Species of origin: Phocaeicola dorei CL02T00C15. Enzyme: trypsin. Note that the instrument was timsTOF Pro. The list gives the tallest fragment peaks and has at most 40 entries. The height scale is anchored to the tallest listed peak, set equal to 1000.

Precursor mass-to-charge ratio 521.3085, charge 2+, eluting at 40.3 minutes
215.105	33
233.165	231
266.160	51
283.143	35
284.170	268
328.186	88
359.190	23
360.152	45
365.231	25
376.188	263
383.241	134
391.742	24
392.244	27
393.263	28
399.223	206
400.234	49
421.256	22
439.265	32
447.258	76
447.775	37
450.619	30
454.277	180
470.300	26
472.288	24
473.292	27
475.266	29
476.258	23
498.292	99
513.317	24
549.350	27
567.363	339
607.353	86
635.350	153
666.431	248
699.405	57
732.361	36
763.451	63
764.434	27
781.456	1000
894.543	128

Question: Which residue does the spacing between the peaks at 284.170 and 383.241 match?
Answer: The gap is 99.071, which matches valine (V), residue mass 99.068.

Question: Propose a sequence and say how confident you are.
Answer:
* FIDVLAVHK (prob. 99%)

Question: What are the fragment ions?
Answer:
284.170	y2
383.241	y3
454.277	y4
567.363	y5
666.431	y6
781.456	y7
894.543	y8
447.775	y8^2
376.188	b3
266.160	y2-H2O
365.231	y3-H2O
763.451	y7-H2O
764.434	y7-NH3
439.265	y8-NH3^2
233.165	a2
215.105	DV internal
328.186	IDV internal
399.223	DVLA internal
421.256	LAVH internal

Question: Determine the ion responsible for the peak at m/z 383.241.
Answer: At m/z 383.241 the ion is y3, which denotes the last 3 residues (VHK), charge 1+.

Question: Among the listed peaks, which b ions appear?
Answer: b3.